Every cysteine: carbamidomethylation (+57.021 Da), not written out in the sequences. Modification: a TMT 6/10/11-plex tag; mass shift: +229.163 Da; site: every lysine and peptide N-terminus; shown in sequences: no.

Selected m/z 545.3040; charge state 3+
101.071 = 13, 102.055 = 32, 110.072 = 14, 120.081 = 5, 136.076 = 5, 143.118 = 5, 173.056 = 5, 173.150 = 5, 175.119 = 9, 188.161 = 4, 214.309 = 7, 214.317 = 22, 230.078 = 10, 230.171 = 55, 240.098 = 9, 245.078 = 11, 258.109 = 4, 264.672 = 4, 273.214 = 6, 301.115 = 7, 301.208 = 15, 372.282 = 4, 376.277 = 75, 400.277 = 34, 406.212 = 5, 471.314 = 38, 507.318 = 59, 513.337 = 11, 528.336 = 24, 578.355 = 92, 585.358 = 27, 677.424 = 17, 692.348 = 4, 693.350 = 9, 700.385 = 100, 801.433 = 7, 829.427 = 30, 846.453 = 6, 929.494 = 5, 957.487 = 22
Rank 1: AVAGGDEQVAMK
Match confidence: 0.99
Chemical formula: C64[13C]8H122N16[15N]2O22S | Calculated mass: 1632.8911 Da | Error: -0.6 ppm | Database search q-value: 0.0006 | Protein match: RanBP-type and C3HC4-type zinc finger-containing protein 1 (RBCK1, Q9BYM8) | Residues: 18-29 | Precursor neutral mass: 1632.890 Da | Order not fixed by the main ion series: none
Annotated peaks: {"b6": 700.39, "y3": 578.36, "y1": 376.28, "y2": 507.32, "whole tag": 230.17, "b3": 471.31, "b2": 400.28, "Imm-E": 102.06, "b7": 829.43, "b5": 585.36, "b4": 528.34, "b8": 957.49, "y4": 677.42, "b1": 301.21, "Imm-Q": 101.07, "int(DE)": 245.08, "int(GGD)": 230.08, "int(EQ-H2O)": 240.10, "int(AGGD)": 301.12, "a7": 801.43, "a1": 273.21, "a8": 929.49, "int(GD)": 173.06, "a2": 372.28, "int(EQ)": 258.11}

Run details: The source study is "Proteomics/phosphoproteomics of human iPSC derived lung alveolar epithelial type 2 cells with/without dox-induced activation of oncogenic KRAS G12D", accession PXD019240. The sample comes from Homo sapiens. Experimental condition: strain: iPSC line with NKX2-1 GFP and SFTPC tdTomato reporters; material: iPSC-derived alveolar epithelial type 2 cells; genotype: doxycycline-inducible KRAS G12D in AAVS1; extract: whole proteome; tmt mix: doxycycline vs vehicle. Digestion was done with trypsin. Tandem mass spectra were obtained on Q Exactive HF-X. These are deconvoluted peaks, so an ion of higher charge, the precursor included, can appear at its 1+ m/z.